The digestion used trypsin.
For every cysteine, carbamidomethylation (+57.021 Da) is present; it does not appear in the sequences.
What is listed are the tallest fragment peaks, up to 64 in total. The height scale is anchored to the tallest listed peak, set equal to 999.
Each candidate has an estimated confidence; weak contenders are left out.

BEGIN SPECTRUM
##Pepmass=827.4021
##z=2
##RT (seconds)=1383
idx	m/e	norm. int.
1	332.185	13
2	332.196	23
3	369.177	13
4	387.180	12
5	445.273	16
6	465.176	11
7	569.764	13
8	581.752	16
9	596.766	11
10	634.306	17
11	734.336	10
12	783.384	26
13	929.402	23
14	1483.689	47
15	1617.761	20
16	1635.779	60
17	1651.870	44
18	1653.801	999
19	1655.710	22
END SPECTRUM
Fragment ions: 332.196 y3, 369.177 b4-H2O, 387.180 b4, 445.273 y4, 596.766 b11-NH3 2+, 634.306 y11 2+, 1483.689 y13, 1653.801 precursor
Matches:
* VATDINEHVDDINKA [strong, 90%]
Modified residues: none; Calculated mass: 1652.8006 Da; Mass error: -6.6 ppm; Termini: one end was not made by the enzyme